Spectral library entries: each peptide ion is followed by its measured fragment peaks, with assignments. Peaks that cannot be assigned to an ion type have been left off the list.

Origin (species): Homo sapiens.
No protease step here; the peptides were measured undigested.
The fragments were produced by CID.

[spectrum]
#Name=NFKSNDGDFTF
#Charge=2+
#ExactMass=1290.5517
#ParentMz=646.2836
#m/z	intensity	annotation
234.124	1378	a2
249.123	646	y2-18
262.119	1048	b2
267.134	2173	y2
390.214	687	b3
396.191	421	y3-18
414.203	797	y3
513.220	767	b9^2+
554.739	4600	b10-18^2+
555.235	4634	b10-17^2+
563.744	10000	b10^2+
568.242	486	y5-18
586.251	488	y5
591.290	622	b5
701.280	444	y6
706.317	1613	b6
878.365	3425	b8
884.342	473	y8-18
902.354	2576	y8
1007.424	478	b9-18
1008.411	587	b9-17
1025.434	6089	b9
1030.450	4482	y9
1108.470	2136	b10-18
1126.482	2510	b10
Confidence: 0.99

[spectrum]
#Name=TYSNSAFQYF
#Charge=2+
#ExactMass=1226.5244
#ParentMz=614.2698
#m/z	intensity	annotation
265.118	968	b2
329.150	7480	y2
439.198	3062	y3-18
457.208	6233	y3
466.194	851	b4
553.226	1744	b5
587.250	807	y4-17
604.277	6655	y4
606.252	896	b6-18
624.263	10000	b6
675.315	2591	y5
753.321	1403	b7-18
754.306	2357	b7-17
762.347	1616	y6
771.332	5263	b7
876.388	940	y7
881.380	1483	b8-18
882.366	3402	b8-17
899.390	8096	b8
1044.439	760	b9-18
1045.428	2111	b9-17
1062.450	8268	b9
Confidence: 0.99

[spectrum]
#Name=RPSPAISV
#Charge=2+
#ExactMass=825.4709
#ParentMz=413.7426
#m/z	intensity	annotation
118.086	117	y1
187.108	466	y2-18
201.123	179	internal IS
205.118	5029	y2
254.161	759	b2
300.192	133	y3-18
302.681	200	b6-18^2+
311.687	133	b6^2+
318.202	264	y3
346.198	1050	b7-18^2+
355.203	2874	b7^2+
486.292	101	y5
509.282	961	b5
573.324	536	y6
622.367	10000	b6
691.390	632	b7-18
709.399	2786	b7
Confidence: 0.99

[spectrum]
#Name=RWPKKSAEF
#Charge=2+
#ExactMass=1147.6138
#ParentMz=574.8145
#m/z	intensity	annotation
201.087	205	internal AE
226.155	163	internal PK
270.108	164	internal SAE-18
277.118	1393	y2-18
284.139	168	internal WP
288.119	391	internal SAE
295.128	221	y2
315.193	547	a2
326.161	408	b2-17
339.713	268	b5-18^2+
343.188	1609	b2
348.719	478	b5^2+
392.235	269	b6^2+
412.234	236	internal WPK
416.213	258	internal KSAE
418.748	282	b7-18^2+
419.243	181	b7-17^2+
427.753	1285	b7^2+
440.240	145	b3
453.198	173	y4
483.270	1472	b8-18^2+
483.765	1111	b8-17^2+
492.275	10000	b8^2+
551.309	283	b4-17
568.336	1304	b4
581.293	822	y5
641.362	836	internal PKKSAE
678.422	222	b5-18
696.432	3909	b5
709.389	292	y6
765.452	572	b6-18
783.464	437	b6
788.431	313	y7-18
806.441	1128	y7
826.506	232	a7
854.500	1360	b7
983.546	159	b8
992.521	869	y8
Confidence: 0.99

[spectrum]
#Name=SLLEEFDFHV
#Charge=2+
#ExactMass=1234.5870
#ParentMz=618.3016
#m/z	intensity	annotation
173.128	563	a2
201.124	1208	b2
243.134	1350	internal LE
285.134	550	internal FH
314.208	1711	b3
402.212	2345	y3
415.256	610	a4
443.250	1918	b4
509.237	562	y8-18^2+
517.241	3989	y4
518.243	8877	y8^2+
554.281	901	b5-18
559.761	4897	b9^2+
572.292	2405	b5
664.309	5244	y5
701.352	869	b6-18
719.362	2644	b6
775.344	532	y6-18
793.352	7852	y6
834.389	1936	b7
904.388	545	y7-18
922.395	10000	y7
981.462	925	b8
1035.478	8423	y8
Confidence: 0.99

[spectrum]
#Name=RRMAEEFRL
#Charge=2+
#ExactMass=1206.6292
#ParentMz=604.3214
#m/z	intensity	annotation
435.272	4475	y3
517.764	5547	y8-17^2+
526.271	3450	y8^2+
530.263	2202	b8-17^2+
538.775	10000	b8^2+
546.302	1058	y4-18
564.317	1724	y4
644.331	2113	b5
756.342	1187	b6-17
773.375	2148	b6
895.434	1737	y7
Confidence: 0.99